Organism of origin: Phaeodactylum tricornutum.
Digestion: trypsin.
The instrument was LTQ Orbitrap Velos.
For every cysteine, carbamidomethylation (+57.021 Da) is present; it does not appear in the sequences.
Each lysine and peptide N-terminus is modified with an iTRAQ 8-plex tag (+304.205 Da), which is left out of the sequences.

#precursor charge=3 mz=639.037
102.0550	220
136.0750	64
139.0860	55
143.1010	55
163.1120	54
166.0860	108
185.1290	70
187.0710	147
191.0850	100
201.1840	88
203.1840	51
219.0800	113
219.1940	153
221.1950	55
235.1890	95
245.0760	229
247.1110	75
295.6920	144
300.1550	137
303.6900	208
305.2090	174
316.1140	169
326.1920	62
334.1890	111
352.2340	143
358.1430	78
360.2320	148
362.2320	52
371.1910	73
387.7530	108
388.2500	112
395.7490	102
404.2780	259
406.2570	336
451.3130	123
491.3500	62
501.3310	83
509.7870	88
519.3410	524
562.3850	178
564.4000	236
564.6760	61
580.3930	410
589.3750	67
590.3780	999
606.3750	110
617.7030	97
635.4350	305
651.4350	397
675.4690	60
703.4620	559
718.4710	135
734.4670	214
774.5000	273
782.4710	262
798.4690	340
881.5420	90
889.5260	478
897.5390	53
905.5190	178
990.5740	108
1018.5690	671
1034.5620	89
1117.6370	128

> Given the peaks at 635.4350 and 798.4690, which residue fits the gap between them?
Subtraction gives 163.0340, which matches the residue mass of methionine (M) with dioxidation (163.0303).

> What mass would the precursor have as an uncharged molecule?
In daltons, 1914.089, from (m/z − 1.00728) × 3.

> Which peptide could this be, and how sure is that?
TIAIADEVM[+31.9898]AKL
Assignment confidence: 0.90

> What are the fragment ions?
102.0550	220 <imm E>
136.0750	64 <?>
139.0860	55 <?>
143.1010	55 <?>
163.1120	54 <?>
166.0860	108 <?>
185.1290	70 <int(IA)>
187.0710	147 <int(AD)>
191.0850	100 <?>
201.1840	88 <?>
203.1840	51 <?>
219.0800	113 <?>
219.1940	153 <?>
221.1950	55 <?>
235.1890	95 <?>
245.0760	229 <int(DE)>
247.1110	75 <?>
295.6920	144 <?>
300.1550	137 <int(IAD)>
303.6900	208 <?>
305.2090	174 <cleaved tag>
316.1140	169 <int(ADE)>
326.1920	62 <?>
334.1890	111 <?>
352.2340	143 <?>
358.1430	78 <?>
360.2320	148 <?>
362.2320	52 <?>
371.1910	73 <int(AIAD)>
387.7530	108 <?>
388.2500	112 <?>
395.7490	102 <?>
404.2780	259 <?>
406.2570	336 <b1+>
451.3130	123 <?>
491.3500	62 <a2+>
501.3310	83 <b2-H2O+>
509.7870	88 <?>
519.3410	524 <b2+>
562.3850	178 <a3+>
564.4000	236 <y2+>
564.6760	61 <?>
580.3930	410 <?>
589.3750	67 <?>
590.3780	999 <b3+>
606.3750	110 <?>
617.7030	97 <?>
635.4350	305 <y3+>
651.4350	397 <?>
675.4690	60 <a4+>
703.4620	559 <b4+>
718.4710	135 <?>
734.4670	214 <?>
774.5000	273 <b5+>
782.4710	262 <?>
798.4690	340 <y4+>
881.5420	90 <?>
889.5260	478 <b6+>
897.5390	53 <y5+>
905.5190	178 <?>
990.5740	108 <a7+>
1018.5690	671 <b7+>
1034.5620	89 <?>
1117.6370	128 <b8+>

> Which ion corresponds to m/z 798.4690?
Assignment for m/z 798.4690: y4+, i.e. the last 4 residues (MAKL), charge 1+.

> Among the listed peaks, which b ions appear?
b1, b2, b3, b4, b5, b6, b7 and b8.